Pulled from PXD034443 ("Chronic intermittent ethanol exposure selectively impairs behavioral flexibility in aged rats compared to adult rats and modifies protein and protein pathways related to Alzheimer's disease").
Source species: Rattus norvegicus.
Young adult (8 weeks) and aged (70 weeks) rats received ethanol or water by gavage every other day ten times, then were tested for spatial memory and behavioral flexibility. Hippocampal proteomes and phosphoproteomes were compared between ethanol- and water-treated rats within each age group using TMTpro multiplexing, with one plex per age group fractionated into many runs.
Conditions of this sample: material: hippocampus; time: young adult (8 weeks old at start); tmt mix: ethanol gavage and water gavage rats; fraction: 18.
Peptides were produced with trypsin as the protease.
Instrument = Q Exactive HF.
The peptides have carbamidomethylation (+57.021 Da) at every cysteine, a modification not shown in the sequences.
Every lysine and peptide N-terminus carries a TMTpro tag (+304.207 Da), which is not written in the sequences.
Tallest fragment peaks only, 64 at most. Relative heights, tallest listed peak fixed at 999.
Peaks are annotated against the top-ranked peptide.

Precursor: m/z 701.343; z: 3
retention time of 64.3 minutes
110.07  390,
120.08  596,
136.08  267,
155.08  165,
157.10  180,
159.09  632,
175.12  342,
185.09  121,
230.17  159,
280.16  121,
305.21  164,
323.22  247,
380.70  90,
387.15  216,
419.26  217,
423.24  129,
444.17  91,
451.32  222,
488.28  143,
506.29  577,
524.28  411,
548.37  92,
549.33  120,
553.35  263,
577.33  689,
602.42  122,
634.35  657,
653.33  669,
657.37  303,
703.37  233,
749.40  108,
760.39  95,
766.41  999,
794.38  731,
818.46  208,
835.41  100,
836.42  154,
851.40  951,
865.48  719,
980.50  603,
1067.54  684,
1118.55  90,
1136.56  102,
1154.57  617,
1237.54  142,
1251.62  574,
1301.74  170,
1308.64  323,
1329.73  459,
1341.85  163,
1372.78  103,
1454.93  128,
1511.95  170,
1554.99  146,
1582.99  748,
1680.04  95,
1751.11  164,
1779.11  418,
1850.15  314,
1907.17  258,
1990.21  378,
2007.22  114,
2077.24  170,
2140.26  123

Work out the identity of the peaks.
766.41 -> y6; 851.40 -> b6; 794.38 -> b5; 865.48 -> y7; 577.33 -> b3; 1067.54 -> y9; 653.33 -> y5; 634.35 -> b4; 1154.57 -> y10; 980.50 -> y8; 120.08 -> F immonium; 506.29 -> b2; 1251.62 -> y11; 524.28 -> y4; 175.12 -> y1; 1308.64 -> y12; 419.26 -> b1; 387.15 -> internal PSSD; 157.10 -> internal PS-28; 155.08 -> internal GP; 305.21 -> whole tag; 488.28 -> b2-18; 1237.54 -> b10; 423.24 -> y3; 185.09 -> internal PS; 549.33 -> a3; 1136.56 -> y10-18

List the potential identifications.
NSAGCGPSSDVIETFTR (prob. 0.99)

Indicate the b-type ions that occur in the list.
b1, b2, b3, b4, b5, b6 and b10.

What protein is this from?
Contactin-1 (Cntn1, Q63198), residues 887 to 903.

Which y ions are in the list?
y1, y3, y4, y5, y6, y7, y8, y9, y10, y11 and y12.